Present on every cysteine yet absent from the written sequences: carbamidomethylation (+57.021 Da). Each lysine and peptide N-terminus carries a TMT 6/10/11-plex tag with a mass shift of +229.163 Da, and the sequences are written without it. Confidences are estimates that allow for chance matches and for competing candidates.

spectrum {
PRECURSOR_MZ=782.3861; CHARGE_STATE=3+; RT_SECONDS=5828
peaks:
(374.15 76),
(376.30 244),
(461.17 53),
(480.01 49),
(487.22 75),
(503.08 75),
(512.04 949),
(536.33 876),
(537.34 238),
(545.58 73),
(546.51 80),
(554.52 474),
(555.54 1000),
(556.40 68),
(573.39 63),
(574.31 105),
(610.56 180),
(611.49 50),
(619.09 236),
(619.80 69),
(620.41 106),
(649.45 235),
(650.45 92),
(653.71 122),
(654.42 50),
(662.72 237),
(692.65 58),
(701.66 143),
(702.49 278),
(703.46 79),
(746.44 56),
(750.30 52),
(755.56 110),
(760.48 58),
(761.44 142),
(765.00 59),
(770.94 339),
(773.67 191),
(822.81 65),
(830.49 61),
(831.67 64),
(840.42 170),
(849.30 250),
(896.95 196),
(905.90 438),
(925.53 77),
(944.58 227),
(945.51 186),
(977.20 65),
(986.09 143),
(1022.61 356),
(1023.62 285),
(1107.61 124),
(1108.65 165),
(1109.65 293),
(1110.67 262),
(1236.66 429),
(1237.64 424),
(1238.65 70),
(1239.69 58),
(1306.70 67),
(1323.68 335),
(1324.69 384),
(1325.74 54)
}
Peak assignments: y1 (376.30); y6 2+ (512.04); y2 (536.33); y2 isotope (537.34); b8 2+ (554.52); y7 2+ (555.54); b3 (573.39); b9 2+ (619.09); y8 2+ (619.80); y3 (649.45); y3 isotope (650.45); b10 2+ (662.72); y9 2+ (701.66); b4 (702.49); b4 isotope (703.46); b5-H2O (755.56); y4-H2O (760.48); y4-NH3 (761.44); b6 (830.49); b13 2+ (849.30); b14 2+ (905.90); y5 (925.53); b7 (944.58); y6 (1022.61); y6 isotope (1023.62); b8 (1107.61); y7 (1109.65); b9 (1236.66); b10-NH3 (1306.70); b10 (1323.68)
Proposed peptides: {"ETLEAGNYESPM[+15.9949]ELCK": "99%"}
Modifications: oxidation on M12
Precursor mass error: +1.4 ppm
Share of listed intensity explained: 67%
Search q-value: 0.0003
Protein: PH-interacting protein (PHIP, Q8WWQ0)
Location: 1368-1383
Species: Homo sapiens
Observed mass: 2344.136 Da

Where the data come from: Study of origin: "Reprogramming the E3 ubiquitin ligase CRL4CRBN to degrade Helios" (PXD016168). Sample species: Homo sapiens. Enzyme: trypsin. Fragmentation: CID; instrument: Orbitrap Fusion Lumos. Fragment m/z values are accurate only to about 0.5.